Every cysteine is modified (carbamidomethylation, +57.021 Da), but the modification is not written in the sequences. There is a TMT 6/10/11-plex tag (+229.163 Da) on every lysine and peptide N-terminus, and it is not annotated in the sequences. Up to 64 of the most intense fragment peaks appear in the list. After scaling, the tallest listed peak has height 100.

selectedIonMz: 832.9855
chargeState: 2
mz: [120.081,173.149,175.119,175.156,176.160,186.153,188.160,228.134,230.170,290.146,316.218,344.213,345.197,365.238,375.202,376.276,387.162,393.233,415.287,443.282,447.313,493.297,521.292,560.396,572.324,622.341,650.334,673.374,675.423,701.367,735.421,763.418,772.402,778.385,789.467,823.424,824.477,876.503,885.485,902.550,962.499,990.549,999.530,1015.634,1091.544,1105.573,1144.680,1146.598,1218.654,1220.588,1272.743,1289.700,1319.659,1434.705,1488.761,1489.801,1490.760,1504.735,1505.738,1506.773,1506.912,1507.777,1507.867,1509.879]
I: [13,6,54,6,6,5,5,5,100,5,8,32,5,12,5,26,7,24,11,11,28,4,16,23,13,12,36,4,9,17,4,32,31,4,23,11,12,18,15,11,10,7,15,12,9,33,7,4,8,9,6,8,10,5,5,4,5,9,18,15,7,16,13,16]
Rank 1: YQELINDIAK
ID confidence: secure, 99%
Next best: none
Theoretical neutral mass: 1663.9551 Da; Share of listed intensity explained: 51%; Cleavages seen: 9 of 9; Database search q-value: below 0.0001; From protein: IQ motif containing GTPase activating protein 1 (Iqgap1, A0A8I6AJK7); Position in protein: 1597-1606; Neutral mass: 1663.956 Da; Order not shown by the fragments: none
What each peak is:
376.28: y1
447.31: y2
560.40: y3
675.42: y4
789.47: y5
902.55: y6
1015.63: y7
1144.68: y8
1272.74: y9
393.23: b1
521.29: b2
650.33: b3
763.42: b4
876.50: b5
990.55: b6
1105.57: b7
1218.65: b8
1289.70: b9
365.24: a1
493.30: a2
622.34: a3
735.42: a4
824.48: parent-NH3++
230.17: intact tag

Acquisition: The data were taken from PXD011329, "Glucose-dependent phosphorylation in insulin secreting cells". Material from Rattus norvegicus was analysed. Sample conditions: strain: INS-1E; material: cell lysate; medium: Krebs-Ringer bicarbonate HEPES buffer; multiplexed conditions: high glucose 16.7 mM and low glucose 2.5 mM at 5, 30 and 60 min. Digestion: trypsin. MS used: LTQ Orbitrap Elite.